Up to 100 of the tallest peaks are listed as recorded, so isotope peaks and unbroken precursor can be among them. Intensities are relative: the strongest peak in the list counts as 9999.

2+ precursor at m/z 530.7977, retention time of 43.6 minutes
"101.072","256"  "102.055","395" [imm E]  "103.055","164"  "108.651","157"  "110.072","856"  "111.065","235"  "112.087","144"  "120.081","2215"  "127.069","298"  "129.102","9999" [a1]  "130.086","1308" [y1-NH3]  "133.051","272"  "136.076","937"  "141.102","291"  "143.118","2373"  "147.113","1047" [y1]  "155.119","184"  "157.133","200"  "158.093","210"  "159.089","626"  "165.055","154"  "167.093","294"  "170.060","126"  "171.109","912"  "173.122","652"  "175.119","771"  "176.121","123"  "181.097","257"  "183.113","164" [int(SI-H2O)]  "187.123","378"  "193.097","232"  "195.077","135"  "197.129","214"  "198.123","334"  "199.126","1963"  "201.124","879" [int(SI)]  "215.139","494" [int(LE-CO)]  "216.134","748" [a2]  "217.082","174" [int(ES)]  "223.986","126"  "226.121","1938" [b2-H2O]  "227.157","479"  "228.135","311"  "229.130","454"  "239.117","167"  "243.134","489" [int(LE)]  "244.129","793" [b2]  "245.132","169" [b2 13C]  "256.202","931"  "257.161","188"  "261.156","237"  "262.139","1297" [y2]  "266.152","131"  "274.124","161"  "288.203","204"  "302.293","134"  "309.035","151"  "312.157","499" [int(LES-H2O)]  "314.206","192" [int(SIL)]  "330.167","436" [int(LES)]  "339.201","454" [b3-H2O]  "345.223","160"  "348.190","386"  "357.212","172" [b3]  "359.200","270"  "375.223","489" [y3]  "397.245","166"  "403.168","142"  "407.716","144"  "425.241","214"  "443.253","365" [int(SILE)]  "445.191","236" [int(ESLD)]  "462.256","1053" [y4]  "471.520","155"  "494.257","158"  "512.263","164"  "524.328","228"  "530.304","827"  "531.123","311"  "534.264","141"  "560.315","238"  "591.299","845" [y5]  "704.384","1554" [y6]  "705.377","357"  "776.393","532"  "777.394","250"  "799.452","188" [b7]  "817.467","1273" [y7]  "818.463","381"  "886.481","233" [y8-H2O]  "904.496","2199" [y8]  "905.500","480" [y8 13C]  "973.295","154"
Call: [+57.0215]-VSILESLDK (85%)
Elemental formula: C46H81N11O17
Bonds covered: 8 of 8
Source protein: cAMP-dependent protein kinase type I-alpha regulatory subunit (PRKAR1A, P10644)
Residues: 253-261
Residues the ladder does not order: none

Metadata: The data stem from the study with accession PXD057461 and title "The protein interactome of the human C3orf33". organism=Homo sapiens. Conditions of this sample: strain: U2OS; material: cells; genotype: stable expression of 3xFlag-tagged C3orf33; treatment: anti-Flag affinity purification; medium: DMEM high glucose with 10% FBS; extract: anti-Flag bead eluate (3xFlag peptide competition). Peptides were produced with trypsin as the protease. Recorded on Q Exactive.